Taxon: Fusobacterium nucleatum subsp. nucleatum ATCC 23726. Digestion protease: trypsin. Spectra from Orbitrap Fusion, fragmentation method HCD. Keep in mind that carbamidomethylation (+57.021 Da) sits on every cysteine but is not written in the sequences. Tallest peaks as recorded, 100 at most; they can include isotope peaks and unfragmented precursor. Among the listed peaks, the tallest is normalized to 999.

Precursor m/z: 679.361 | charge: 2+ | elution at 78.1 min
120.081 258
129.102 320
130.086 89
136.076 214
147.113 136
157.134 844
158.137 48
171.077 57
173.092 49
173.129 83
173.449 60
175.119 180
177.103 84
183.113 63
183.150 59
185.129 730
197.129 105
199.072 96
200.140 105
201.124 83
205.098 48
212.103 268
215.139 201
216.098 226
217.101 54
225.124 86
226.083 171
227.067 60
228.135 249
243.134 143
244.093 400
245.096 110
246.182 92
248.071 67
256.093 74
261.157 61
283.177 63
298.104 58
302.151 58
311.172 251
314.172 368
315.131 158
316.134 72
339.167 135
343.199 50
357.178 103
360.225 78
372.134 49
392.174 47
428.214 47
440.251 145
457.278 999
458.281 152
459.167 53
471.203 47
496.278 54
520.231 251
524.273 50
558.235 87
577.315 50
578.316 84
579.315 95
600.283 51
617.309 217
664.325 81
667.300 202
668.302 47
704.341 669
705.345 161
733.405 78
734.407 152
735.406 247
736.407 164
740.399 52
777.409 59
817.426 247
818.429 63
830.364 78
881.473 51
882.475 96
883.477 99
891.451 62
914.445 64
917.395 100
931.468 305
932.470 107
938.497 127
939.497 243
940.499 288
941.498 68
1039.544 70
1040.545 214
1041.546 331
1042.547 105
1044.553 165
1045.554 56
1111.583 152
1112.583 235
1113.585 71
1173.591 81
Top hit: ALELNISCPNVK 99%
Mods: only the fixed ones
Formula: C58H100N16O19S
Calculated monoisotopic mass: 1356.7071 Da
Backbone bonds with an ion: 10 of 11
Observed mass: 1356.707 Da
Residues whose order the peaks leave open: A1-L2
Fragment matches: 129.102 y1-H2O | 130.086 y1-NH3 | 147.113 y1 | 157.134 a2 | 158.137 a2 13C | 185.129 b2 | 246.182 y2 | 311.172 PNV internal | 314.172 b3 | 339.167 ELN-H2O internal | 343.199 y3-NH3 | 357.178 ELN internal | 360.225 y3 | 372.134 CPN internal | 440.251 y4-NH3 | 457.278 y4 | 458.281 y4 13C | 459.167 SCPN internal | 471.203 CPNV internal | 524.273 b5-NH3 | 600.283 y5-NH3 | 617.309 y5 | 704.341 y6 | 705.345 y6 13C | 817.426 y7 | 818.429 y7 13C | 914.445 y8-NH3 | 931.468 y8 | 932.470 y8 13C | 1044.553 y9 | 1045.554 y9 13C | 1173.591 y10